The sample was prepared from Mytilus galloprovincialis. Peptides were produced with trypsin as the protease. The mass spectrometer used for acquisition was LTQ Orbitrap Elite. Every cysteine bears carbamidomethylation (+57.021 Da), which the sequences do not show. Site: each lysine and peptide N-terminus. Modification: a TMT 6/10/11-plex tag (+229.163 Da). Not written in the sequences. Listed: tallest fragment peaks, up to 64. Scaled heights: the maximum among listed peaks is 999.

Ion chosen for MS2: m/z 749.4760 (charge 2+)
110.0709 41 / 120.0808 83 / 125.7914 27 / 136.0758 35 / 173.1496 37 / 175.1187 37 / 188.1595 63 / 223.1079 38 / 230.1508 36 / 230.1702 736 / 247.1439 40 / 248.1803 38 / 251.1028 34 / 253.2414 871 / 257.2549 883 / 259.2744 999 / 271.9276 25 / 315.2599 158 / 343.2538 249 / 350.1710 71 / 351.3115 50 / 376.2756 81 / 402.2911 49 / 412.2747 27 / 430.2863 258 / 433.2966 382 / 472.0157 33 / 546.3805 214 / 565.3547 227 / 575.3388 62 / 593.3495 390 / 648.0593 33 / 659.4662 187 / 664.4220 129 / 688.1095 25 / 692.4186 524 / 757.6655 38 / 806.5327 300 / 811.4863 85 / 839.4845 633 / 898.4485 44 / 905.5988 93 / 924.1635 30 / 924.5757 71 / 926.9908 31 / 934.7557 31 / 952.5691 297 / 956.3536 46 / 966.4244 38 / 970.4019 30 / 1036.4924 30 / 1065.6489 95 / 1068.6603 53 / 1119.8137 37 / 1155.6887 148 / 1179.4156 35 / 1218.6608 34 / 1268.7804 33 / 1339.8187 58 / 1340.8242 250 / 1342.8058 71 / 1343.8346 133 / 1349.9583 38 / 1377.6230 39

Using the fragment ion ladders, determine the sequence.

The precursor ion at m/z 749.4760 carries charge 2+, so its neutral mass is 1496.937 Da.

With water plus a proton (19.018) as the starting point, the y ladder from the C-terminus reads:
y1 376.2756: +357.2578 = K(+229.16)
y2 433.2966: +57.0210 = G
y3 546.3805: +113.0839 = L/I
y4 659.4662: +113.0857 = L/I
y5 806.5327: +147.0665 = F
y6 905.5988: +99.0661 = V
y7 1068.6603: +163.0615 = Y
y8 1155.6887: +87.0284 = S
Last y ion to MH+: 342.26 = L/I with the terminal +229.16

b fragments, read from the N-terminus, starting with one proton (1.007):
b1 343.2538: +342.2465 = L/I with the terminal +229.16
b2 430.2863: +87.0325 = S
b3 593.3495: +163.0632 = Y
b4 692.4186: +99.0691 = V
b5 839.4845: +147.0659 = F
b6 952.5691: +113.0846 = L/I
b7 1065.6489: +113.0798 = L/I
From the final b ion to the full peptide (MH+, water subtracted): 414.29 = a gap, perhaps G + K(+229.16)

The peptide in the match is LSYVFIIGK, at 1496.937 Da by calculation. Note that the steps do not separate L from I.

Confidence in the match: 99%
Fragment ions: 376.2756 (y1); 433.2966 (y2); 546.3805 (y3); 659.4662 (y4); 806.5327 (y5); 905.5988 (y6); 1068.6603 (y7); 1155.6887 (y8); 343.2538 (b1); 430.2863 (b2); 593.3495 (b3); 692.4186 (b4); 839.4845 (b5); 952.5691 (b6); 1065.6489 (b7); 412.2747 (b2-18); 575.3388 (b3-18); 315.2599 (a1); 402.2911 (a2); 565.3547 (a3); 664.4220 (a4); 811.4863 (a5); 924.5757 (a6); 223.1079 (internal-SY-28); 247.1439 (internal-VF); 251.1028 (internal-SY); 350.1710 (internal-SYV); 120.0808 (F immonium); 136.0758 (Y immonium); 230.1702 (intact tag)